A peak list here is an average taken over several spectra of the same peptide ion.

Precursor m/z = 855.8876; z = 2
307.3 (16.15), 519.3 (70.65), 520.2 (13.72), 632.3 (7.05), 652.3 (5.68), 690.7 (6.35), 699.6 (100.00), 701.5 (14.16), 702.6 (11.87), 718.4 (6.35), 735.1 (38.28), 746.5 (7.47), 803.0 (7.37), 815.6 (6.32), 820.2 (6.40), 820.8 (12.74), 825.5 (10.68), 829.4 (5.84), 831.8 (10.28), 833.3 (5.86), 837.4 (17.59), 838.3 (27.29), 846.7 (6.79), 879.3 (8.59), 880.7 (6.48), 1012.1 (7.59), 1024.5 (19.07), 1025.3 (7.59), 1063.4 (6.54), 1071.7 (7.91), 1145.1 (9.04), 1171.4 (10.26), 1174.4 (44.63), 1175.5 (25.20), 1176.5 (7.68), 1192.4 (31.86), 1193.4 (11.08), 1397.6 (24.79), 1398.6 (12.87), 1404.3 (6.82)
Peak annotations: 307.3 y2; 519.3 y4; 632.3 y5; 746.5 y6; 1024.5 y8; 1171.4 y9; 1397.6 y11; 699.6 y11++; 735.1 y12++; 1192.4 b10; 1174.4 b10-H2O; 520.2 y4 M+1; 1025.3 y8 M+1; 1193.4 b10 M+1; 1398.6 y11 M+1
Interpretation: ELAPEFYDNIPDC(cam)K (0.99)
Modified residues: carbamidomethylation on C13 | Chemical formula: C76H111N17O26S | Intensity explained: 63% | Bond coverage: 8 of 13 | Source protein: Sphingolipid delta(4)-desaturase (dsd1, O59715) | Residues the ladder does not order: E1-L2, P4-E5, Y7-D8, P11-D12, C13-K14

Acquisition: Taxon: Schizosaccharomyces pombe. MS/MS fragmentation: CID. The fragment scans are low resolution (about ±0.5 m/z).